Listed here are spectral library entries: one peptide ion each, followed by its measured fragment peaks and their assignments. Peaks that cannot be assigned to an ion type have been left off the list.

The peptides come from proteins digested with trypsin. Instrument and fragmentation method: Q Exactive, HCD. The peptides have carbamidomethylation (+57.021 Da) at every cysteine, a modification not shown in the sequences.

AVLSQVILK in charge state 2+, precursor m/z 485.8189
[72.081,67] [immonium V]
[84.045,13] [immonium Q-NH3]
[84.081,13] [immonium K-NH3]
[86.097,100] [immonium L/I]
[101.071,8] [immonium Q]
[129.102,20] [y1-H2O]
[130.086,5] [y1-NH3]
[143.118,80] [a2]
[147.113,11] [y1]
[171.113,30] [b2]
[173.129,4] [int LS-CO]
[183.113,2] [int LS-H2O]
[185.165,9] [int VL-CO]
[200.139,3] [int QV-CO]
[201.123,7] [int LS]
[213.160,5] [int VL]
[216.098,4] [int SQ]
[228.134,2] [int QV]
[260.197,5] [y2]
[284.195,3] [b3]
[311.171,3] [int LSQ-H2O]
[315.166,7] [int SQV]
[329.180,3] [int LSQ]
[373.281,7] [y3]
[428.249,14] [int VLSQ]
[472.349,4] [y4]
[600.407,3] [y5]
[687.437,13] [y6]
[800.523,10] [y7]
Confidence: 99%

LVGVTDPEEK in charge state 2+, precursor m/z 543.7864
[84.045,5] [immonium E-H2O]
[84.081,11] [immonium K-NH3]
[86.097,82] [immonium L/I]
[88.040,2] [immonium D]
[102.055,3] [immonium E]
[129.102,26] [y1-H2O]
[130.086,6] [y1-NH3]
[147.112,9] [y1]
[157.097,3] [int VG]
[173.128,2] [int VT-CO]
[185.165,100] [a2]
[201.123,4] [int VT]
[213.159,29] [b2]
[227.102,2] [int PE]
[258.144,4] [y2-H2O]
[270.181,15] [b3]
[276.155,9] [y2]
[356.144,7] [int PEE]
[484.241,2] [y4-H2O]
[502.251,42] [y4]
[599.266,2] [y5-H2O]
[617.275,5] [y5]
[718.322,11] [y6]
[874.413,33] [y8]
Confidence: 99%

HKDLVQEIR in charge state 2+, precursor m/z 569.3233
[84.045,14] [immonium E-H2O]
[84.081,28] [immonium K-NH3]
[86.097,25] [immonium L/I]
[101.071,4] [immonium Q]
[102.055,3] [immonium E]
[110.072,100] [immonium H]
[112.087,3] [immonium R-NH3]
[175.119,19] [y1]
[229.119,2] [int DL]
[243.134,3] [int EI]
[248.152,12] [b2-H2O]
[266.162,17] [b2]
[271.178,2] [y2-NH3]
[288.202,25] [y2]
[545.305,6] [y4]
[644.370,5] [y5]
[757.458,12] [y6]
[872.486,47] [y7]
[1000.581,4] [y8]
Confidence: 99%

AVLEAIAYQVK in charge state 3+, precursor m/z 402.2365
[84.045,11] [immonium E-H2O]
[84.081,7] [immonium K-NH3]
[86.097,100] [immonium L/I]
[101.071,10] [immonium Q]
[102.056,4] [immonium E]
[129.102,10] [y1-H2O]
[130.087,3] [y1-NH3]
[136.076,19] [immonium Y]
[143.118,35] [a2]
[147.113,7] [y1]
[157.134,4] [int AI-CO]
[171.112,11] [b2]
[185.128,2] [int AI]
[185.165,2] [int VL-CO]
[200.140,3] [int QV-CO]
[207.112,8] [int AY-CO]
[213.159,2] [int VL]
[215.138,10] [int LE-CO]
[228.134,3] [int QV]
[235.108,4] [int AY]
[243.134,14] [int LE]
[246.181,9] [y2]
[284.196,5] [b3]
[292.129,7] [int YQ]
[314.172,13] [int LEA]
[356.229,5] [y3-H2O]
[357.212,8] [y3-NH3]
[363.167,7] [int AYQ]
[374.239,5] [y3]
[413.240,5] [b4]
[456.284,2] [a5]
[462.235,2] [int AYQV]
[484.275,4] [b5]
[537.303,11] [y4]
[608.339,20] [y5]
[792.458,1] [y7]
Confidence: 99%